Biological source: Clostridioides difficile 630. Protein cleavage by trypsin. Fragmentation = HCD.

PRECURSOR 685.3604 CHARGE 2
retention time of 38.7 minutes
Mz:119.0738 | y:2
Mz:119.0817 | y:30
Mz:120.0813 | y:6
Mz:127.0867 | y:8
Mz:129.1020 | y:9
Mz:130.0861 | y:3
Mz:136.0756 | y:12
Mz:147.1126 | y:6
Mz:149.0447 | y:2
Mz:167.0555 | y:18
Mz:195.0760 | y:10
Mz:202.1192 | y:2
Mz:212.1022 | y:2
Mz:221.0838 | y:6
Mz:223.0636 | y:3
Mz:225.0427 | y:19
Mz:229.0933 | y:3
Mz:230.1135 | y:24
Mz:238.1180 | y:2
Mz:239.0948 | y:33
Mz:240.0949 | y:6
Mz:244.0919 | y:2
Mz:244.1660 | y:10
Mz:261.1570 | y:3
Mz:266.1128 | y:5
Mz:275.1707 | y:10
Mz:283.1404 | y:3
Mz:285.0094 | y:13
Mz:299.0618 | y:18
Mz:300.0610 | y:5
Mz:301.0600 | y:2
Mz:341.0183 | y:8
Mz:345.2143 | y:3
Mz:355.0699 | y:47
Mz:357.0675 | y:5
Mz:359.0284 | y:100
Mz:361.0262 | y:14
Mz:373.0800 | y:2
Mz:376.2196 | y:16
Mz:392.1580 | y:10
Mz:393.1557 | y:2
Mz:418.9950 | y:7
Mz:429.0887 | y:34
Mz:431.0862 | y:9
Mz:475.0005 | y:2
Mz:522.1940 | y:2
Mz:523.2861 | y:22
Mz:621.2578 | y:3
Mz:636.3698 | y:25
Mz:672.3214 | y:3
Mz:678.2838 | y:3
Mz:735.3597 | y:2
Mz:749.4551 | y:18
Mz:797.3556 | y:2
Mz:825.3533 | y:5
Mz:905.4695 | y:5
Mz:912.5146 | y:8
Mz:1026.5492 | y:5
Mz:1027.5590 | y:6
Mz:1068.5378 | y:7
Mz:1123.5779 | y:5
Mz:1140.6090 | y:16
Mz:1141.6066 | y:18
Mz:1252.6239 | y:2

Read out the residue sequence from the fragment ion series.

Precursor m/z 685.3604 at 2+ works out to 1368.706 Da neutral mass.

y-ion ladder, read starting at the C-terminus, from H2O plus a proton (19.018):
y1 147.1126: +128.0948 = K
y? 275.1707: +128.0581 = possibly Q, or A + G (order not shown)
y? 376.2196: +101.0489 = T
y? 523.2861: +147.0665 = F
y? 636.3698: +113.0837 = L/I
y? 749.4551: +113.0853 = L/I
y? 912.5146: +163.0595 = Y
y? 1026.5492: +114.0346 = N
y? 1140.6090: +114.0598 = N
From the last y ion to the whole peptide (MH+): 229.10 = possibly Q + T (order not shown)

b ladder as read from the N-terminus, with a proton (1.007) as the base:
b2 230.1135: +229.1062 = possibly Q + T (order not shown)
b? 621.2578: +391.1443 = an unassigned stretch

That gives [229.1062 Da]NNYLLFT[128.0581 Da]K; these steps do not settle the rest. Any L could be I.

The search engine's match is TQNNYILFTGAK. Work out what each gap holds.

TQ accounts for the 229.1062 gap (calc. 229.106).
GA accounts for the 128.0581 gap (calc. 128.059).
Whole peptide: calculated 1368.704 Da, measured 1368.706.

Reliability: 0.99
Peak assignments: 636.3698 is y6; 230.1135 is b2; 523.2861 is y5; 749.4551 is y7; 1141.6066 is y10 isotope; 1140.6090 is y10; 376.2196 is y4; 136.0756 is Y immonium; 392.1580 is internal NNY; 275.1707 is y3; 129.1020 is y1-H2O; 912.5146 is y8; 147.1126 is y1; 120.0813 is F immonium; 1027.5590 is y9 isotope; 1026.5492 is y9; 1123.5779 is y10-NH3; 130.0861 is y1-NH3; 621.2578 is b5; 202.1192 is a2; 212.1022 is b2-H2O